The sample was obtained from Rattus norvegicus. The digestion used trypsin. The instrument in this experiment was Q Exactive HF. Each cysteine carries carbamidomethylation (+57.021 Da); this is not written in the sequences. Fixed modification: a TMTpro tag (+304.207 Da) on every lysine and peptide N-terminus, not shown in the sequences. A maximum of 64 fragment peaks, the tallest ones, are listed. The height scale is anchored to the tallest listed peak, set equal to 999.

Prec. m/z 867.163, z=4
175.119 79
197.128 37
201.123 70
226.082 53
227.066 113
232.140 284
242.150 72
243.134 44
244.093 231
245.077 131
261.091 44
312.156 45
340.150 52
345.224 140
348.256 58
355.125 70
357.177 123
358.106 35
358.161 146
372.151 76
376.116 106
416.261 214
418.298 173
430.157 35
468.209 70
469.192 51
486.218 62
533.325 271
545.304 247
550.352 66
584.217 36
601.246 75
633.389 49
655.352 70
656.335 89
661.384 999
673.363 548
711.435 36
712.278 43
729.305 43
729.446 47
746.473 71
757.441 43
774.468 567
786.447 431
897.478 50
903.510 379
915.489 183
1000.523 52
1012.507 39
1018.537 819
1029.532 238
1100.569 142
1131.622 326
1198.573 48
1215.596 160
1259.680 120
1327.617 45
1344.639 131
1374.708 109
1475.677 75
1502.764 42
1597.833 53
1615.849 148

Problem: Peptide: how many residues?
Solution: Number of residues: 27.

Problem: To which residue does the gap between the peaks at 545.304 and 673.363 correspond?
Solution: Between the peaks lies a gap of 128.059, matching glutamine (Q), for which the residue mass is 128.059.

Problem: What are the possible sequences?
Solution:
1. IDQIEDLQDQLEDMMEDANEIQEALGR: 0.99

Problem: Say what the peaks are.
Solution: y1 175.119 | int(ED-H2O) 227.066 | y2 232.140 | int(QI) 242.150 | int(IE) 243.134 | int(DQ) 244.093 | int(ED) 245.077 | int(ME) 261.091 | int(IED-H2O) 340.150 | y3 345.224 | int(DQI) 357.177 | int(EDM-H2O) 358.106 | int(IED) 358.161 | int(QDQ) 372.151 | int(EDM) 376.116 | y4 416.261 | b1 418.298 | int(EDAN) 430.157 | int(DQIE) 486.218 | b2 533.325 | y5 545.304 | a3 633.389 | y6-H2O 655.352 | y6-NH3 656.335 | b3 661.384 | y6 673.363 | a4 746.473 | b4-NH3 757.441 | b4 774.468 | y7 786.447 | y8-H2O 897.478 | b5 903.510 | y8 915.489 | b6-H2O 1000.523 | y9-NH3 1012.507 | b6 1018.537 | y9 1029.532 | y10 1100.569 | b7 1131.622 | y11-NH3 1198.573 | y11 1215.596 | b8 1259.680 | y12-NH3 1327.617 | y12 1344.639 | b9 1374.708 | y13 1475.677 | b10 1502.764 | b11-H2O 1597.833 | b11 1615.849

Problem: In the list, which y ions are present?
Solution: y1, y2, y3, y4, y5, y6, y7, y8, y9, y10, y11, y12 and y13.

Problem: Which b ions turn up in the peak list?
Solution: b1, b2, b3, b4, b5, b6, b7, b8, b9, b10 and b11.